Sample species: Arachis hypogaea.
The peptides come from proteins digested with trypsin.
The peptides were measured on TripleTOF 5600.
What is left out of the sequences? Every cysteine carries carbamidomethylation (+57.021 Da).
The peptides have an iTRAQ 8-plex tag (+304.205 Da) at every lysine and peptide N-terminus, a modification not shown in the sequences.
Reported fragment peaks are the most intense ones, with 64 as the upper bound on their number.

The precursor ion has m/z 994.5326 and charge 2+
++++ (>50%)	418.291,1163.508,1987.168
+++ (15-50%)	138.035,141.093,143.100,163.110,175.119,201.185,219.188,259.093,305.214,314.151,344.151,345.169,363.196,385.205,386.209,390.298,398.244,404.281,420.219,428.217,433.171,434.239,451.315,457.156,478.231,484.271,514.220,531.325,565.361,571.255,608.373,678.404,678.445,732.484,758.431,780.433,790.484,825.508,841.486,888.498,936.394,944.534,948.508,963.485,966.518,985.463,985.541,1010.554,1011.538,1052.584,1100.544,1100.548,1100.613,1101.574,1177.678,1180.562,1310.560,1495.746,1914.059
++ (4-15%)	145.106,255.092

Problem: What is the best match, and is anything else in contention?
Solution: LFLFPESSVADDTSR
Reliability: almost certain, 99%

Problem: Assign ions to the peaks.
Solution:
- y1, 175.119
- y3, 363.196
- a1, 390.298
- b1, 418.291
- y4, 478.231
- b2, 565.361
- b3, 678.445
- b4, 825.508
- y11, 1163.508
- y12, 1310.560

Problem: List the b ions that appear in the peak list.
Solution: b1, b2, b3 and b4.

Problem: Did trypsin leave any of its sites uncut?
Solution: None present.

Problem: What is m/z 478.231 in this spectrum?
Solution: Peak at m/z 478.231, assigned y4: the last 4 residues (DTSR), charge 1+.

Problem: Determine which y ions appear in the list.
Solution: y1, y3, y4, y11 and y12.